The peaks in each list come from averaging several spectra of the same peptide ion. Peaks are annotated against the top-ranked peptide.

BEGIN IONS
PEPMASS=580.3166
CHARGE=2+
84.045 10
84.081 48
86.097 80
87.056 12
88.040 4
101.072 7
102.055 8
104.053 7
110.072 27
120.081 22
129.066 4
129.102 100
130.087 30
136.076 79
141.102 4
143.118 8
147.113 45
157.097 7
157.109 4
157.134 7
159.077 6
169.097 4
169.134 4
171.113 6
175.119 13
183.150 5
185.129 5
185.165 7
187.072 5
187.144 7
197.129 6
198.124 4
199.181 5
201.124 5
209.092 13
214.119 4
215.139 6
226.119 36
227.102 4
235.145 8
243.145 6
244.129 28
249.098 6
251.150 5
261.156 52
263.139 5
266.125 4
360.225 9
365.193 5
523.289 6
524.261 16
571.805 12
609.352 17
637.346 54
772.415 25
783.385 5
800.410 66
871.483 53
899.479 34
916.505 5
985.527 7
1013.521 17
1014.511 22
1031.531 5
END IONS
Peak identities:
  147.113 y1 +K
  261.156 y2 +N
  360.225 y3 +V
  523.289 y4 +Y
  524.261 b4
  637.346 b5 +I
  800.410 b6 +Y
  899.479 b7 +V
  1013.521 b8 +N
  129.102 y1-H2O
  130.087 y1-NH3
  243.145 y2-H2O
  244.129 y2-NH3
  783.385 b6-NH3
  609.352 a5
  772.415 a6
  871.483 a7
  985.527 a8
  571.805 p-NH3++
  214.119 internal-VN
  235.145 internal-YV-CO
  263.139 internal-YV
  84.081 immonium K-NH3
  86.097 immonium L/I
  87.056 immonium N
  120.081 immonium F
  136.076 immonium Y
  1014.511 b8 13C
First choice: RYGFIYVNK - very strong
Formula: C56H82N14O13
Calculated mass: 1158.6186 Da
Cleavages seen: 5 of 8
Order taken from the database: R1-F4

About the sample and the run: The specimen is from Escherichia coli. Tandem mass spectra were obtained by HCD.